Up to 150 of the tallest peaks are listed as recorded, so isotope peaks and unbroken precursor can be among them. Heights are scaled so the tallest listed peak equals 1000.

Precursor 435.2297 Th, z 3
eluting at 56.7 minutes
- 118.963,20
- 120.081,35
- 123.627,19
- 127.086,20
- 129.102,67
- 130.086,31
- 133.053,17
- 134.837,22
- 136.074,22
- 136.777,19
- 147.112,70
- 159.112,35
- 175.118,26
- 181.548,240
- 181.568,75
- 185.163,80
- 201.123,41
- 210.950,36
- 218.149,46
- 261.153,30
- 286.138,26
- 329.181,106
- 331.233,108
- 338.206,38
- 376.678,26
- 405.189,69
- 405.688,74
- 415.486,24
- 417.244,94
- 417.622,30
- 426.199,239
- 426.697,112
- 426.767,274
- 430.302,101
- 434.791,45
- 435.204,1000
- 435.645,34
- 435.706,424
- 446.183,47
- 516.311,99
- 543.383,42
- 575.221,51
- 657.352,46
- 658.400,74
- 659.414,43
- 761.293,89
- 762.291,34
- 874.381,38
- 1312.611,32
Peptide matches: {"KDSDEADLVLAK": "confident"}
Modified residues: none
Chemical formula: C55H94N14O22
Monoisotopic mass: 1302.6667 Da
Explained intensity: 18%
Protein: Chromobox protein homolog 3 (Cbx3, P23198)
Position in protein: 143-154
Organism: Mus musculus
Precursor neutral mass: 1302.667 Da
Peptide ends: one end was not made by the enzyme
Order not shown by the fragments: K1-D4, A6-D7
Annotated peaks: y1 = 147.112, y2 = 218.149, y3 = 331.233, y4 = 430.302, y5 = 543.383, b4 = 446.183, b5 = 575.221, b7 = 761.293, b8 = 874.381, y1-H2O = 129.102, y1-NH3 = 130.086, y2-NH3 = 201.123, b7 isotope = 762.291

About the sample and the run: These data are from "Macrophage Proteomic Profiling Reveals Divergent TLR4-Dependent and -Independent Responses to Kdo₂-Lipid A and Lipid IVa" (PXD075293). Source organism: Mus musculus. Immortalized mouse bone-marrow-derived macrophages were stimulated with hexa-acylated Kdo2-lipid A or tetra-acylated lipid IVa extracellularly, by transfection, or by Pam3CSK4 priming followed by transfection (non-canonical inflammasome stimulation), and profiled by label-free proteomics. These runs are a pilot comparing acyloxyacyl hydrolase (AOAH) knockout and wild-type macrophages under double stimulation with Kdo2-lipid A. Recorded for this sample: strain: immortalized bone-marrow-derived macrophages (iBMDM); material: cells; genotype: AOAH knockout; treatment: Pam3CSK4 priming then transfected Kdo2-lipid A (double stimulation); time: 6 h priming then 24 h transfection. The protein sample was treated with trypsin for digestion. Fragment spectra were generated by HCD and measured on LTQ Orbitrap Elite.